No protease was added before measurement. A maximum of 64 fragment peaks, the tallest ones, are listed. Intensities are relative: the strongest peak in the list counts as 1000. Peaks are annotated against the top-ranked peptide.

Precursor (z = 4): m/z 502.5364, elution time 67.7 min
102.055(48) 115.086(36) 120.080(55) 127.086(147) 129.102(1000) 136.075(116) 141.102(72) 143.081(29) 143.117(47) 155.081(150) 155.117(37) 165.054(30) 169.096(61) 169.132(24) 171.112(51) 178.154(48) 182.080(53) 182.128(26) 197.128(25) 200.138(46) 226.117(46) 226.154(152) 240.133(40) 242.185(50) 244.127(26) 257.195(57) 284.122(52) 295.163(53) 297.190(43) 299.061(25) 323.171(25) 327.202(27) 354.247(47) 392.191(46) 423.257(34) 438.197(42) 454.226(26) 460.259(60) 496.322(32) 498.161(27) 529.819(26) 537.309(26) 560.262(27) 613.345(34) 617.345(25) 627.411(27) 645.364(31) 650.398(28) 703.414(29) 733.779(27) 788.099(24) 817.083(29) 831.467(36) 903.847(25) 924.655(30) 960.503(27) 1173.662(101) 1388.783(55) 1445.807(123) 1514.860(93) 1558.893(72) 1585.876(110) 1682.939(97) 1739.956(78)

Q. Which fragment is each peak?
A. imm(Y) (136.075) | a(2) (143.117) | b(2) (171.112) | y(1) (182.080) | internal-GPA (226.117) | internal-PAD (284.122) | y(2) (295.163) | internal-PGPA (323.171) | y(3) (423.257) | internal-PGPAD (438.197) | y(9) 2+ (529.819) | y(7) (831.467) | y(10) (1173.662) | y(13) (1514.860) | y(14) (1585.876) | y(15) (1682.939) | y(16) (1739.956)

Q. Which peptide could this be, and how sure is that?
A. IGPGPADLIDKVTGHLKLY, probability 99%